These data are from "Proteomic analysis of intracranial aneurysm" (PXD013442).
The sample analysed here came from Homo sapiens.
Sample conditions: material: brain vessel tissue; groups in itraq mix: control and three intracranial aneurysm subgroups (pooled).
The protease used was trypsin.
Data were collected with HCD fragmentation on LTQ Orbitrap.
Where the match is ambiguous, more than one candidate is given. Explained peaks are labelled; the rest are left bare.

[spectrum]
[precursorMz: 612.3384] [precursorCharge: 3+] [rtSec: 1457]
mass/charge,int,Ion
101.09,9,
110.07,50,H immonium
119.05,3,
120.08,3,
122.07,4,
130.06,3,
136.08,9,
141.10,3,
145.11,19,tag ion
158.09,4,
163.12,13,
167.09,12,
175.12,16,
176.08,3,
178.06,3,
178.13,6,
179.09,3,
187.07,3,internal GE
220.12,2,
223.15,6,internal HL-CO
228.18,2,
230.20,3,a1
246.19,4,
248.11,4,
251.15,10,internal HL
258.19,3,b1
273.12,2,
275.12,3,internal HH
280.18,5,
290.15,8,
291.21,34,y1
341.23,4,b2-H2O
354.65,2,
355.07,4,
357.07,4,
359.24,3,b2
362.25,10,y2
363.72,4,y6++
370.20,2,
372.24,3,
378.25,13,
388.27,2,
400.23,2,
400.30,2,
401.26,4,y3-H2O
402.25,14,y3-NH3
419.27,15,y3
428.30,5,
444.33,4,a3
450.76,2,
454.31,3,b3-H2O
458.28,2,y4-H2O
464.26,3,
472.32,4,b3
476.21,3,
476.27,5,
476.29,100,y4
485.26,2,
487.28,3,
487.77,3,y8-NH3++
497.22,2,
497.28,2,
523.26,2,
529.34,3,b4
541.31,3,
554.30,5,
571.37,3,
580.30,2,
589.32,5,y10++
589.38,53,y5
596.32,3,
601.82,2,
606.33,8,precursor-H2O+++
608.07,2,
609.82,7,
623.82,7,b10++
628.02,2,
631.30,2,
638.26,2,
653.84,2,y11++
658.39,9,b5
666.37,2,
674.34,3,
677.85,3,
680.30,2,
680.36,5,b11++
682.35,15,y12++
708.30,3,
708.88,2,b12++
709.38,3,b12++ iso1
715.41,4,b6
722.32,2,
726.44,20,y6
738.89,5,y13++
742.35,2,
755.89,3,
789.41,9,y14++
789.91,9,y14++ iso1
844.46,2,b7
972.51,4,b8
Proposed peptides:
1. (+144.10)-LTIGEGQ(+0.98)QHHLGGAK(+144.10) (prob. 0.85)
2. (+144.10)-LTIGEGQQ(+0.98)HHLGGAK(+144.10) (prob. 0.10)
Molecular formula: C74[13C]6H131N23[15N]2O24 | Calculated monoisotopic mass: 1833.9941 Da | Precursor mass error: -0.4 ppm | Intensity explained: 66% | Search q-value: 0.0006 | Protein match: Fibrinogen gamma chain (FGG, P02679) | Location: 418-432 | Order not shown by the fragments: none